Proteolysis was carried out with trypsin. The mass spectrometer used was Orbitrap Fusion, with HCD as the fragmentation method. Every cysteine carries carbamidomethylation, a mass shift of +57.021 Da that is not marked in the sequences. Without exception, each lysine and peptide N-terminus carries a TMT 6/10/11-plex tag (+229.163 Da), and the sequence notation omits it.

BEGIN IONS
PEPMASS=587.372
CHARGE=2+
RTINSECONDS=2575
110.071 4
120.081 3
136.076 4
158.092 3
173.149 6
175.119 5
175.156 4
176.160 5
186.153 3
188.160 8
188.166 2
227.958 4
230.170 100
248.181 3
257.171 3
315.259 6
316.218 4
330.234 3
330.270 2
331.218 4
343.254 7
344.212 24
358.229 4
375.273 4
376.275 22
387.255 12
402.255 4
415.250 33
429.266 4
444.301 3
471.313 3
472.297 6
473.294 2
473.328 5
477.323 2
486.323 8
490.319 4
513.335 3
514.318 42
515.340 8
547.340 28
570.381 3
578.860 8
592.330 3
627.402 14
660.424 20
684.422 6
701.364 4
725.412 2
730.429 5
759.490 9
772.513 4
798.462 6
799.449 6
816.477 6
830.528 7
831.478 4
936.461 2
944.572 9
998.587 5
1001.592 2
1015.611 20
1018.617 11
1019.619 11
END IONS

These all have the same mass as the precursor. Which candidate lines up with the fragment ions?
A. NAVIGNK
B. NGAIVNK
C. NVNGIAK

A, i.e. NAVIGNK. Matching the b and y ions to the spectrum gives 12 for A, 7 for B and 4 for C.

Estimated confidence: 99%
What each peak is: 376.275 y1+; 490.319 y2+; 547.340 y3+; 660.424 y4+; 759.490 y5+; 830.528 y6+; 344.212 b1+; 415.250 b2+; 514.318 b3+; 627.402 b4+; 684.422 b5+; 798.462 b6+; 473.294 y2-NH3+; 316.218 a1+; 387.255 a2+; 486.323 a3+; 578.860 p-NH3++; 230.170 whole tag